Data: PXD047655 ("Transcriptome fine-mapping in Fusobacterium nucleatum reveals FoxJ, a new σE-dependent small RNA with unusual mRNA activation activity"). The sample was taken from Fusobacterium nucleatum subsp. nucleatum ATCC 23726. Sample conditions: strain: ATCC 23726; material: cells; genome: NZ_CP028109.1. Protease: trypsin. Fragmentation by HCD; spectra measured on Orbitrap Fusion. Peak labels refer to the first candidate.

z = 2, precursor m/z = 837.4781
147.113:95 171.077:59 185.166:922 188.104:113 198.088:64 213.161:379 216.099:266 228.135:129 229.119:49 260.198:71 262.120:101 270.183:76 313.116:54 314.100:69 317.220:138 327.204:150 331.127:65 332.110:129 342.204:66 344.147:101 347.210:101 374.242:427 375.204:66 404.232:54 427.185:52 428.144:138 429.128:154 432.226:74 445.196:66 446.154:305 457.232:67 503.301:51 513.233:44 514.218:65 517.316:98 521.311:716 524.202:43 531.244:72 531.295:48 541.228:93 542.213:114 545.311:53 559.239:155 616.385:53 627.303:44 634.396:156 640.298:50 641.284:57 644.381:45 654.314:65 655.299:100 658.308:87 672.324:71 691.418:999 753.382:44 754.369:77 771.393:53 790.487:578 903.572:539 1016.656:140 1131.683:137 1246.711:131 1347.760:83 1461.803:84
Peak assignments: 147.113: y1, 185.166: a2, 188.104: internal NT-28, 198.088: internal NT-18, 213.161: b2, 216.099: internal NT, 228.135: internal IN, 229.119: internal DI, 260.198: y2, 262.120: internal FGG, 270.183: internal LVG, 313.116: internal NTD-18, 314.100: internal TDD-18, 317.220: y3, 327.204: b3, 331.127: internal NTD, 332.110: internal TDD, 342.204: internal DIL, 344.147: internal DDI, 374.242: y4, 375.204: internal GIFG, 445.196: internal TDDI, 446.154: internal NTDD, 457.232: internal DDIL, 521.311: y5, 634.396: y6, 640.298: b6-18, 641.284: b6-17, 658.308: b6, 691.418: y7, 753.382: b7-18, 754.369: b7-17, 771.393: b7, 790.487: y8, 903.572: y9, 1016.656: y10, 1131.683: y11, 1246.711: y12, 1347.760: y13, 1461.803: y14
Hits:
#1 VINTDDILVGIFGGLK - very high
Mods: none | Calculated monoisotopic mass: 1672.9400 Da | Error: +1.0 ppm | Explained intensity: 81% | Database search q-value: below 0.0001 | Organism: Fusobacterium nucleatum